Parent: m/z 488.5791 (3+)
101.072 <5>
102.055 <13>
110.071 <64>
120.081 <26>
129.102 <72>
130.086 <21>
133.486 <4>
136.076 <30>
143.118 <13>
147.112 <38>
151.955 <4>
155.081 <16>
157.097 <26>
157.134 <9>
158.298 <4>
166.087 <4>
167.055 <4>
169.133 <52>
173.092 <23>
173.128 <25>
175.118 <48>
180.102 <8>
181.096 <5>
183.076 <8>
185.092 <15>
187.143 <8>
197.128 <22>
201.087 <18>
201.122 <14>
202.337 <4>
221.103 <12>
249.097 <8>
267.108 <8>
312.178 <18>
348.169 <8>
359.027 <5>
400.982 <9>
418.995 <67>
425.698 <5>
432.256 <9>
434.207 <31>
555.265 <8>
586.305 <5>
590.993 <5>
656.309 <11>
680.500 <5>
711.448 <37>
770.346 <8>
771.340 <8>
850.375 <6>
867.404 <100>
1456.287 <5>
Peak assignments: y7 (867.40), imm H (110.07), y1 (175.12), y7^2 (434.21), a2 (173.09), b2 (201.09), y2 (312.18), a1 (102.06), y5 (656.31), y4 (555.27), b2-H2O (183.08), y6 (770.35), y7-NH3 (850.38), y7-NH3^2 (425.70)
Interpretation: EAISPVPNTNEHR
Reliability: 99%
Chemical formula: C61H98N20O22
Calculated monoisotopic mass: 1462.7165 Da
Precursor mass error: -0.7 ppm
Bonds covered: 7 of 12

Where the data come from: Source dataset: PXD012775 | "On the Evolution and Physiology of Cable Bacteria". Organism of origin: Candidatus Electronema. Sample conditions: material: freshwater sediment enrichment lysate. Digestion enzyme: trypsin. Spectrometer: Q Exactive. Multiply charged fragments may be listed at their singly charged m/z, since the data were charge-deconvoluted.